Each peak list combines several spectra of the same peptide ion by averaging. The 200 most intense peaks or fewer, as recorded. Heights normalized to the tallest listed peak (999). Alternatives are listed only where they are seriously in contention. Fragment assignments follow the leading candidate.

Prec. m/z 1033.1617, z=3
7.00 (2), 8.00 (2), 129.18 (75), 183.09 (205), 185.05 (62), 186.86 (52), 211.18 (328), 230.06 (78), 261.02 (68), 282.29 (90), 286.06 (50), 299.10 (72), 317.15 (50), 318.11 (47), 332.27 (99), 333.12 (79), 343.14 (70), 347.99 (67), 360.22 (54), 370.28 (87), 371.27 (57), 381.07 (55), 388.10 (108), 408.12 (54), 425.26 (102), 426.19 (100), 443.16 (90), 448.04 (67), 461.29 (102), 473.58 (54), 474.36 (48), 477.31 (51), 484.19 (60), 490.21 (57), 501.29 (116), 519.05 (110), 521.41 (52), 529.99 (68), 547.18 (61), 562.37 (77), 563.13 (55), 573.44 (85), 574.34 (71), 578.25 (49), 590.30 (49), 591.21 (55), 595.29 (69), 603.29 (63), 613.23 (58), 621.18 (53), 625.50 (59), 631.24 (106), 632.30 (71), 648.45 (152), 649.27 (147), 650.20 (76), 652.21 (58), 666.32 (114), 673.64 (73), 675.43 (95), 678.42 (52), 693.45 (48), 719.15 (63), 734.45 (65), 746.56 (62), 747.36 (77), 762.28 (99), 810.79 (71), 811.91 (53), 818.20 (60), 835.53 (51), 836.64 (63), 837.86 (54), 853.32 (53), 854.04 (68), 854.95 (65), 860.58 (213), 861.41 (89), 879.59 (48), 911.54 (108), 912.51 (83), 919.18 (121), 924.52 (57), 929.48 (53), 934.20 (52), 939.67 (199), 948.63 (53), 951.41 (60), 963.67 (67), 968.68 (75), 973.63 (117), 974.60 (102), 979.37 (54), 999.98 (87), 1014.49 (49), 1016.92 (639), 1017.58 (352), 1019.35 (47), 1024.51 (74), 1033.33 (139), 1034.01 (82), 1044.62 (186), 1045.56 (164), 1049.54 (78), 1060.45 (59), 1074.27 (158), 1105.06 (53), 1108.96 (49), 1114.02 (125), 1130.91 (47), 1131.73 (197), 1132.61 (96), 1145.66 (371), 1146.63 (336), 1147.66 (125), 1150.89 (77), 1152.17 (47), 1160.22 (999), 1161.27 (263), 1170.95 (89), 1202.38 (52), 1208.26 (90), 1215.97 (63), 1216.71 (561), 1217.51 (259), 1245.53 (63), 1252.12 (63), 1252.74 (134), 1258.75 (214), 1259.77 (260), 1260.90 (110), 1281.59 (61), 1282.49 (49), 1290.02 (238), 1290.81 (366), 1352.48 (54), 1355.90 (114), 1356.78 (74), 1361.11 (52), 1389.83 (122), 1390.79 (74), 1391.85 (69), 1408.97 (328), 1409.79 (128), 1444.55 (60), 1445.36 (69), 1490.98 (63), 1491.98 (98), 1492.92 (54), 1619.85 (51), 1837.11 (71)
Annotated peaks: y3 at 332.27, b4-H2O at 370.28, b4 at 388.10, y4-H2O at 443.16, y4 at 461.29, b5-H2O at 501.29, b5 at 519.05, y5 at 562.37, b12(2+) at 631.24, b6 at 666.32, y6 at 675.43, b7-NH3 at 762.28, y24(3+) at 860.58, y17(2+) at 919.18, y18(2+) at 968.68, y19(2+) at 1016.92, y21(2+) at 1131.73, y22(2+) at 1160.22, y23(2+) at 1216.71, y12 at 1259.77, y12+i at 1260.90, y24(2+) at 1290.02, y25(2+) at 1355.90, y14 at 1491.98, y14+i at 1492.92, y17 at 1837.11
Peptide candidates: {"ADNSMFIGNDPVTDETMITALN(deam)ALTEGKK": 0.75, "ADNSMFIGN(deam)DPVTDETMITALNALTEGKK": 0.20}
Taxon: Escherichia coli

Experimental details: The material is from Escherichia coli. How were the ions fragmented? By HCD. Fragment m/z values are accurate only to about 0.5.